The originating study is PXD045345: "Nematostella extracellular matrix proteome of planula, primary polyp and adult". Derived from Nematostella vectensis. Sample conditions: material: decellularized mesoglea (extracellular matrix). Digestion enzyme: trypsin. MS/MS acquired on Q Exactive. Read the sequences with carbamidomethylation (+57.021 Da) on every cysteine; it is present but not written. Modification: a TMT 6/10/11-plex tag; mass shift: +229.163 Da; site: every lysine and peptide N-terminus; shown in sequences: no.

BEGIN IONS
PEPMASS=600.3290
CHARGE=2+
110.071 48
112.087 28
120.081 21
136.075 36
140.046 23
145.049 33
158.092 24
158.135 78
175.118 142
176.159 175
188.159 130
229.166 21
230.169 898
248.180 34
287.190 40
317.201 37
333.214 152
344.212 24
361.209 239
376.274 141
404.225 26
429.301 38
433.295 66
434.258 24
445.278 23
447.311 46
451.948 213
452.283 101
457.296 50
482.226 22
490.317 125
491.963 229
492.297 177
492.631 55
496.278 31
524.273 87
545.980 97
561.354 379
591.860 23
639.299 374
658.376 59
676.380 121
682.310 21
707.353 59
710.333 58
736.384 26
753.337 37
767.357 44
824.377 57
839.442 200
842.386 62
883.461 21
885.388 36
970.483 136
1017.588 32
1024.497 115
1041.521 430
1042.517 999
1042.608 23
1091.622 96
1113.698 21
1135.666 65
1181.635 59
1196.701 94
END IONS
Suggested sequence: MYDAGGK (0.99)
Precursor mass error: +1.0 ppm
Backbone bonds with an ion: 6 of 6
Observed mass: 1198.643 Da
Order not fixed by the main ion series: none
Fragment matches:
376.274  y_1 +K
433.295  y_2 +G
490.317  y_3 +G
561.354  y_4 +A
676.380  y_5 +D
839.442  y_6 +Y
361.209  b_1 +M
524.273  b_2 +Y
639.299  b_3 +D
710.333  b_4 +A
767.357  b_5 +G
824.377  b_6 +G
658.376  y_5-H2O
333.214  a_1
496.278  a_2
136.075  Y immonium
230.169  intact tag